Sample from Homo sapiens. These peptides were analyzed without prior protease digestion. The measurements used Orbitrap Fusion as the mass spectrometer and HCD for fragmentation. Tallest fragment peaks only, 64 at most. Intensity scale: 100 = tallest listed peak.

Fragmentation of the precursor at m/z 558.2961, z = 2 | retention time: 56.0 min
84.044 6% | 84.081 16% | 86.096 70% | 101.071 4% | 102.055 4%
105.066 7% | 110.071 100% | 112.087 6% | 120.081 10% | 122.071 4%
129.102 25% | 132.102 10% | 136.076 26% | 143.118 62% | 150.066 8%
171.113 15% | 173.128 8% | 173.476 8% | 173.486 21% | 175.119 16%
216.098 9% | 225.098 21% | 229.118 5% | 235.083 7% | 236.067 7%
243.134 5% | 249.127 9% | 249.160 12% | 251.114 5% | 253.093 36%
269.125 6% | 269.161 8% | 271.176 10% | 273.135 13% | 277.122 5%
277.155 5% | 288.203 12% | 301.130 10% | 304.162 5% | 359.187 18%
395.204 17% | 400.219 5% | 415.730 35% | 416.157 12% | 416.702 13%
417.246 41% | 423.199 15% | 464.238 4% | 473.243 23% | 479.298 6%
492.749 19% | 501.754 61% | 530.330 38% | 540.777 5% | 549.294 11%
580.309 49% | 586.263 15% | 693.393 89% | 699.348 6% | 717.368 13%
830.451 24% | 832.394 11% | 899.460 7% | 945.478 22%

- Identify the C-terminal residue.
  Leucine or isoleucine (L/I).

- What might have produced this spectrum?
  GLDHYIERI, probability 99%

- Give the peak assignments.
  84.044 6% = imm. E-H2O | 84.081 16% = n/a | 86.096 70% = imm. L/I | 101.071 4% = n/a | 102.055 4% = imm. E
105.066 7% = n/a | 110.071 100% = imm. H | 112.087 6% = imm. R-NH3 | 120.081 10% = n/a | 122.071 4% = n/a
129.102 25% = n/a | 132.102 10% = y1 | 136.076 26% = imm. Y | 143.118 62% = a2 | 150.066 8% = n/a
171.113 15% = b2 | 173.128 8% = n/a | 173.476 8% = n/a | 173.486 21% = n/a | 175.119 16% = n/a
216.098 9% = n/a | 225.098 21% = internal-DH-CO | 229.118 5% = internal-LD | 235.083 7% = n/a | 236.067 7% = n/a
243.134 5% = internal-IE | 249.127 9% = n/a | 249.160 12% = internal-YI-CO | 251.114 5% = n/a | 253.093 36% = internal-DH
269.125 6% = n/a | 269.161 8% = n/a | 271.176 10% = y2-NH3 | 273.135 13% = internal-HY-CO | 277.122 5% = n/a
277.155 5% = internal-YI | 288.203 12% = y2 | 301.130 10% = internal-HY | 304.162 5% = n/a | 359.187 18% = n/a
395.204 17% = a4 | 400.219 5% = y3-NH3 | 415.730 35% = y6^2 | 416.157 12% = internal-DHY | 416.702 13% = n/a
417.246 41% = y3 | 423.199 15% = b4 | 464.238 4% = y7-H2O^2 | 473.243 23% = y7^2 | 479.298 6% = n/a
492.749 19% = b8^2 | 501.754 61% = n/a | 530.330 38% = y4 | 540.777 5% = n/a | 549.294 11% = parent-H2O^2
580.309 49% = n/a | 586.263 15% = b5 | 693.393 89% = y5 | 699.348 6% = b6 | 717.368 13% = n/a
830.451 24% = y6 | 832.394 11% = n/a | 899.460 7% = n/a | 945.478 22% = y7